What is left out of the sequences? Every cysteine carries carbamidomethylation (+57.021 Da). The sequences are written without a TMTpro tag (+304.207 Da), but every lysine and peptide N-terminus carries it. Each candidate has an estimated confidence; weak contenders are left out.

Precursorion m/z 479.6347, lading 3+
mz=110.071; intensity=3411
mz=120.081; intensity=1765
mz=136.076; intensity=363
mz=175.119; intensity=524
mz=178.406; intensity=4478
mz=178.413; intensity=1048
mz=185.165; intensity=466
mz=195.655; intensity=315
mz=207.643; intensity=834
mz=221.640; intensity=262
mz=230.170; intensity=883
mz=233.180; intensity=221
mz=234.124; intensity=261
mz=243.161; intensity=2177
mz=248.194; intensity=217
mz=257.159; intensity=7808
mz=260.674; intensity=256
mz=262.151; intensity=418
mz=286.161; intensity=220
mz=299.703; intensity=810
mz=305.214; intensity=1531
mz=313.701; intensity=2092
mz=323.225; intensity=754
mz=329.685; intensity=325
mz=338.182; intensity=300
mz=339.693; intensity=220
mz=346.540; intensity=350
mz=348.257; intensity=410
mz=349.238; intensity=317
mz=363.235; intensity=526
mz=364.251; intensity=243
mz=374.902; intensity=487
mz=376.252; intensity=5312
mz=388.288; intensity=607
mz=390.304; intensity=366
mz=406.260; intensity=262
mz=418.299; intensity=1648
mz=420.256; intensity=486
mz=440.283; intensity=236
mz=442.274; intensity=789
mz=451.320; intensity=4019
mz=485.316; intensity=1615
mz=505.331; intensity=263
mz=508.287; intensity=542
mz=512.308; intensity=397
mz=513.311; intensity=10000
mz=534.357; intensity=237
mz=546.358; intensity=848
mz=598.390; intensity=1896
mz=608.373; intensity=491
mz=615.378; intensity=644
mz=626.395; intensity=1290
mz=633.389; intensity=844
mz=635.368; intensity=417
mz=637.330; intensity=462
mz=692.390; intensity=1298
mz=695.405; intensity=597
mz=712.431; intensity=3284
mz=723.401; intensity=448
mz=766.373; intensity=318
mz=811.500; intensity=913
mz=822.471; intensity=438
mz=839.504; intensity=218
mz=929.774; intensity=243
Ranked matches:
1. AHLVNFK (prob. 45%)
2. ALHVNFK (prob. 30%)
Precursor neutral mass: 1435.882 Da
Ion assignments under the best match:
mz=110.071; intensity=3411; annotation=imm. H
mz=120.081; intensity=1765; annotation=imm. F
mz=136.076; intensity=363; annotation=?
mz=175.119; intensity=524; annotation=?
mz=178.406; intensity=4478; annotation=?
mz=178.413; intensity=1048; annotation=?
mz=185.165; intensity=466; annotation=?
mz=195.655; intensity=315; annotation=?
mz=207.643; intensity=834; annotation=?
mz=221.640; intensity=262; annotation=?
mz=230.170; intensity=883; annotation=?
mz=233.180; intensity=221; annotation=?
mz=234.124; intensity=261; annotation=?
mz=243.161; intensity=2177; annotation=?
mz=248.194; intensity=217; annotation=?
mz=257.159; intensity=7808; annotation=b2(2+)
mz=260.674; intensity=256; annotation=?
mz=262.151; intensity=418; annotation=?
mz=286.161; intensity=220; annotation=?
mz=299.703; intensity=810; annotation=?
mz=305.214; intensity=1531; annotation=intact tag
mz=313.701; intensity=2092; annotation=b3(2+)
mz=323.225; intensity=754; annotation=?
mz=329.685; intensity=325; annotation=?
mz=338.182; intensity=300; annotation=?
mz=339.693; intensity=220; annotation=?
mz=346.540; intensity=350; annotation=?
mz=348.257; intensity=410; annotation=a1
mz=349.238; intensity=317; annotation=?
mz=363.235; intensity=526; annotation=b4(2+)
mz=364.251; intensity=243; annotation=?
mz=374.902; intensity=487; annotation=?
mz=376.252; intensity=5312; annotation=b1
mz=388.288; intensity=607; annotation=?
mz=390.304; intensity=366; annotation=?
mz=406.260; intensity=262; annotation=?
mz=418.299; intensity=1648; annotation=?
mz=420.256; intensity=486; annotation=b5(2+)
mz=440.283; intensity=236; annotation=?
mz=442.274; intensity=789; annotation=?
mz=451.320; intensity=4019; annotation=y1
mz=485.316; intensity=1615; annotation=a2
mz=505.331; intensity=263; annotation=?
mz=508.287; intensity=542; annotation=?
mz=512.308; intensity=397; annotation=?
mz=513.311; intensity=10000; annotation=b2
mz=534.357; intensity=237; annotation=?
mz=546.358; intensity=848; annotation=?
mz=598.390; intensity=1896; annotation=y2
mz=608.373; intensity=491; annotation=?
mz=615.378; intensity=644; annotation=?
mz=626.395; intensity=1290; annotation=b3
mz=633.389; intensity=844; annotation=?
mz=635.368; intensity=417; annotation=?
mz=637.330; intensity=462; annotation=?
mz=692.390; intensity=1298; annotation=?
mz=695.405; intensity=597; annotation=y3-NH3
mz=712.431; intensity=3284; annotation=y3
mz=723.401; intensity=448; annotation=?
mz=766.373; intensity=318; annotation=?
mz=811.500; intensity=913; annotation=y4
mz=822.471; intensity=438; annotation=?
mz=839.504; intensity=218; annotation=b5
mz=929.774; intensity=243; annotation=?

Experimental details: organism=Homo sapiens. The sample: strain: HCT116; material: cell lysate; extract: soluble fraction after 48-58 °C heat gradient; multiplexed treatments: water control, O-acetyl-ADP-ribose, ADP-ribose, nicotinamide, NAD, AMP (1 mM each). The protease here was trypsin. MS/MS on Orbitrap Fusion Lumos, fragmentation by HCD.